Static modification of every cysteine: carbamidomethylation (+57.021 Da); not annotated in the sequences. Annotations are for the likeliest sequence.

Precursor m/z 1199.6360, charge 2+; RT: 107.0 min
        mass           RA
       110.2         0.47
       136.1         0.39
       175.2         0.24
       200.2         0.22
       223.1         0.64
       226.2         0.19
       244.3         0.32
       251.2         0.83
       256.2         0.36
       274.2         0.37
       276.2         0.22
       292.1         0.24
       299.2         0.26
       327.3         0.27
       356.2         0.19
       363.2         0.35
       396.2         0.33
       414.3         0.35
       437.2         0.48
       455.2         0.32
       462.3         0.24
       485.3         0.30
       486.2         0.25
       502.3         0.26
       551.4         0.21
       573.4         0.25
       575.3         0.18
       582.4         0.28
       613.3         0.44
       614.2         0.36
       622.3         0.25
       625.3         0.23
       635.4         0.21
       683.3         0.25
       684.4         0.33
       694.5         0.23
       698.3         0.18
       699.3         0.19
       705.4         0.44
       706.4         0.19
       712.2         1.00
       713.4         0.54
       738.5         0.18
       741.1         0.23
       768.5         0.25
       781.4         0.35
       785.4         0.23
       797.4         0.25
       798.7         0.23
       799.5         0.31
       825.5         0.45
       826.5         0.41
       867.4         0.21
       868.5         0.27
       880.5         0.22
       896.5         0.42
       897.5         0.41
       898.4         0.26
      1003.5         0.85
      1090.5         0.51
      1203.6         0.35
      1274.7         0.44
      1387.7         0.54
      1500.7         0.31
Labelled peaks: 622.3 = y5, 1003.5 = y8 +PFH, 1090.5 = y9 +S, 1203.6 = y10 +L, 1274.7 = y11 +A, 1387.7 = y12 +L, 694.5 = y12^2+, 1500.7 = y13 +I, 274.2 = b3 +SSV, 799.5 = b7, 898.4 = b8 +V, 256.2 = b3-H2O, 582.4 = b5-H2O, 175.2 = y1 or b2, 437.2 = y3 or b4, 110.2 = imm(H), 136.1 = imm(Y)
Proposed peptides:
  SSVYYQAVILALSPFHNAVYR (confidence 0.99)
Modified residues: none
Chemical formula: C113H168N28O30
Calculated monoisotopic mass: 2397.2481 Da
Bonds covered: 9 of 20
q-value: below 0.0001
Order taken from the database: S1-V3, Y4-A7, P14-H16, N17-R21

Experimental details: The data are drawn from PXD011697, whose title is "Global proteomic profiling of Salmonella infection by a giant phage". Organism: Salmonella phage SPN3US. Recorded for this sample: material: cells; medium: M9CA medium with glucose. Proteins were digested with trypsin. The data come from Orbitrap Fusion Lumos. MS2 resolution: low (0.5 m/z tolerance).